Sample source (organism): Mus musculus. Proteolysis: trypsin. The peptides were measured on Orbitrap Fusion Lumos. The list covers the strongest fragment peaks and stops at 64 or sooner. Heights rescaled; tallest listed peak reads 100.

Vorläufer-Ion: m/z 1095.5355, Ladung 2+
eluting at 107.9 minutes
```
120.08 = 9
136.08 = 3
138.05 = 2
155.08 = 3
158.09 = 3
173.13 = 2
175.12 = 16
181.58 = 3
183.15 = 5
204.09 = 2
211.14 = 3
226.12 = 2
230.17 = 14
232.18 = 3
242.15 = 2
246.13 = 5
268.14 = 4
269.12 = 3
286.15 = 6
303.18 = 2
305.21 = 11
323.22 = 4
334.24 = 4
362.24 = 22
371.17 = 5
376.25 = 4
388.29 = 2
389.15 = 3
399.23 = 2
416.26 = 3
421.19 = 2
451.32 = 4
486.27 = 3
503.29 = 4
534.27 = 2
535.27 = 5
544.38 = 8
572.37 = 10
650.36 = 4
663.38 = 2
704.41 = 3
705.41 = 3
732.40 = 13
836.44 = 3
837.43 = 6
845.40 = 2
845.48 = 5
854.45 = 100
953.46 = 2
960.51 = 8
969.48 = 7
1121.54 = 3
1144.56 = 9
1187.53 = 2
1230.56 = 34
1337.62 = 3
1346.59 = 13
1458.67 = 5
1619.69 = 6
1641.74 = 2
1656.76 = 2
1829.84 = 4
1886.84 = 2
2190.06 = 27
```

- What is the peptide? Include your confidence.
  1. (tmtpro)-GPLC(cam)IDC(cam)TDGFFSLQR (very high)

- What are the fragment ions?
  175.12  y(1)
303.18  y(2)
416.26  y(3)
503.29  y(4)
650.36  y(5)
854.45  y(7)
969.48  y(8)
1230.56  y(10)
1458.67  y(12)
362.24  b(1)
572.37  b(3)
732.40  b(4)
845.48  b(5)
960.51  b(6)
158.09  y(1)-NH3
286.15  y(2)-NH3
399.23  y(3)-NH3
486.27  y(4)-NH3
836.44  y(7)-H2O
837.43  y(7)-NH3
334.24  a(1)
544.38  a(3)
704.41  a(4)
2190.06  precursor
183.15  int PL-CO
211.14  int PL
242.15  int LQ
371.17  int PLC(cam)
389.15  int C(cam)ID
120.08  imm(F)
305.21  tag ion

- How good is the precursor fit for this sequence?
  Since the calculated m/z is 1095.5358, the error works out to -0.3 ppm.